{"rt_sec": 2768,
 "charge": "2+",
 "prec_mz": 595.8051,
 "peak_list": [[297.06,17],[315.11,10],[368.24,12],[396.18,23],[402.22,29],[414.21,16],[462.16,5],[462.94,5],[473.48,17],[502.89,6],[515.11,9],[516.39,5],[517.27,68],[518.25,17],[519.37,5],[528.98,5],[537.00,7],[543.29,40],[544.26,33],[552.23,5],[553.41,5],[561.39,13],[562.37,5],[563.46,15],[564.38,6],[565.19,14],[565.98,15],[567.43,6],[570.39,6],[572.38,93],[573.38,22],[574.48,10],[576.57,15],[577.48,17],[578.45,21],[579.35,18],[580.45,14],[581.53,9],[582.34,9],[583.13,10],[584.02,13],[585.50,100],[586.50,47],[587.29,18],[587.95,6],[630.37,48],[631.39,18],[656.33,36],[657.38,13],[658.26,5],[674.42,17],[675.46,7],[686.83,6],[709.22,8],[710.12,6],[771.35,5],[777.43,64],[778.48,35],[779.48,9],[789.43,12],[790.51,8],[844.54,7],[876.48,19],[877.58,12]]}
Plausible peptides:
1. EGQVFIDPTGK (99%)
Modified residues: none
Organism: Streptococcus agalactiae
Residues the ladder does not order: E1-G2, P8-K11
Fragment annotation:
b3-18 297.06
b3 315.11
b4-18 396.18
y4 402.22
b4 414.21
y9^2 502.89
y5 517.27
y5 M+1 518.25
b5-18 543.29
b5 561.39
b5 M+1 562.37
y6 630.37
y6 M+1 631.39
b6-18 656.33
b6 674.42
b6 M+1 675.46
b7-18 771.35
y7 777.43
y7 M+1 778.48
b7 789.43
b7 M+1 790.51
y8 876.48
y8 M+1 877.58

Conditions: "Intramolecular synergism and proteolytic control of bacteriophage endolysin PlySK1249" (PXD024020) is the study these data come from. Organisms in this study: Streptococcus agalactiae FSL S3-026 and Streptococcus dysgalactiae subsp. equisimilis SK1249. Peptides were generated by digestion with trypsin. Expect fragment mass errors of up to 0.5 m/z.